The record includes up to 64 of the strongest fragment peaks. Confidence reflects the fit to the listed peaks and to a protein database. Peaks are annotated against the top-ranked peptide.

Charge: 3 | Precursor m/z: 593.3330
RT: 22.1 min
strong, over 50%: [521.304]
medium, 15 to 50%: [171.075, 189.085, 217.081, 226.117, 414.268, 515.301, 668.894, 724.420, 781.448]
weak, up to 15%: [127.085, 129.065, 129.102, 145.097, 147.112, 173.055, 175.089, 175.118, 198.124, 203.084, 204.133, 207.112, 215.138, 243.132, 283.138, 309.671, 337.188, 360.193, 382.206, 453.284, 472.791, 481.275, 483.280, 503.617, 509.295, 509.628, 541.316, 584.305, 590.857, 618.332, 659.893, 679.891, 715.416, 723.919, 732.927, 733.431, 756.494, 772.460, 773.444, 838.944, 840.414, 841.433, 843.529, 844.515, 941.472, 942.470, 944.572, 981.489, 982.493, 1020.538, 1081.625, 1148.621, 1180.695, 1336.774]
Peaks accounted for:
521.304 y15^3
781.448 y15^2
668.894 y13^2
189.085 a2
414.268 y4
217.081 b2
724.420 y14-17^2
226.117 int PQ
843.529 y8
129.102 y1-18
944.572 y9
204.133 y2
659.893 y13-18^2
541.316 y10^2
618.332 int PQGVVH
733.431 y14^2+i
481.275 int PQGVV
1081.625 y10
382.206 int PQGV
772.460 y15-18^2
732.927 y14^2
147.112 y1
472.791 y9^2
198.124 int PQ-28
756.494 y7
215.138 int TL
723.919 y14-18^2
590.857 y11^2
1180.695 y11
1336.774 y13
283.138 int PQG
Suggested sequence: TDPQGVVHTSTLKPIGK 99%
Formula: C78H132N22O25 | Precursor mass error: +2.1 ppm | Backbone bonds with an ion: 11 of 16 | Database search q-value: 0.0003 | Precursor neutral mass: 1776.977 Da

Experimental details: Protease: trypsin. Acquisition details: instrument Orbitrap Exploris 480, fragmentation HCD.